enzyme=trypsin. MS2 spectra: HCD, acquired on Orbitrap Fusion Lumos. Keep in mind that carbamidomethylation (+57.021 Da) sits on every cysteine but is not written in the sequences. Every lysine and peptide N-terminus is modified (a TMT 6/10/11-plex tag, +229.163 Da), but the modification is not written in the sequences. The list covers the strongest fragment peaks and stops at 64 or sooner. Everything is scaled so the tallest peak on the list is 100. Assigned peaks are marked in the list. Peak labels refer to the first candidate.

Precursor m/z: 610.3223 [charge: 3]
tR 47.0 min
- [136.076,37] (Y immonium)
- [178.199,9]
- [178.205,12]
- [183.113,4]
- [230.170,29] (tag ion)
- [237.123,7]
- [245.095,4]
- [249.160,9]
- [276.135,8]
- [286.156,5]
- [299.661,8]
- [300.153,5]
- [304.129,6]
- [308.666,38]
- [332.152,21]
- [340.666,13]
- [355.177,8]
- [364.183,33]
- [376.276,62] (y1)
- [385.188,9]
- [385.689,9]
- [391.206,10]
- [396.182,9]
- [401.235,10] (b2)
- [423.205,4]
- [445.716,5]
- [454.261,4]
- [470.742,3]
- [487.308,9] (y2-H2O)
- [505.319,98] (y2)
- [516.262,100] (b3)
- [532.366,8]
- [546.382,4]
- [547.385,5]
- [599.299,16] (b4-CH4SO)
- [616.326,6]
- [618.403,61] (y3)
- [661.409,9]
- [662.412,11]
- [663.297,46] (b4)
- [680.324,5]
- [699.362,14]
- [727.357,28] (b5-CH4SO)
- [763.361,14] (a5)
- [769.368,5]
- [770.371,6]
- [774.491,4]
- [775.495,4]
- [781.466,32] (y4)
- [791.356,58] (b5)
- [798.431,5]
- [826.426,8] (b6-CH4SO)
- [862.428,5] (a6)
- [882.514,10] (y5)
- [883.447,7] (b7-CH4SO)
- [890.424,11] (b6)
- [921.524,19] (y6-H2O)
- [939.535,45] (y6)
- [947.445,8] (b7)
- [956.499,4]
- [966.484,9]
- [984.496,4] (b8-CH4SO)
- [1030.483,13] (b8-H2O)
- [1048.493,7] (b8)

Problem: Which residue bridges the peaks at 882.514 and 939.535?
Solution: The residue mass of glycine (G) is 57.021, which matches the gap of 57.021.

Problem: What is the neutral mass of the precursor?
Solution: 1827.945 Da. Working: subtract the proton mass 1.00728 from the m/z, then multiply by 3.

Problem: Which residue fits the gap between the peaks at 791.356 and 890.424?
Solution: For a gap of 99.068, the match is valine (V), with residue mass 99.068.

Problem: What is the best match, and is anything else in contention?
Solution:
- GNDM(+15.99)QVGTYIEK 99%

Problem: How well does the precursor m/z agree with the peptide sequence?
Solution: Calc. m/z 610.3220, error +0.5 ppm.

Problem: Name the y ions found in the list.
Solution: y1, y2, y3, y4, y5 and y6.

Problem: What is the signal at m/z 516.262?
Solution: The ion b3 gives the peak at m/z 516.262; it corresponds to the first 3 residues (GND), charge 1+.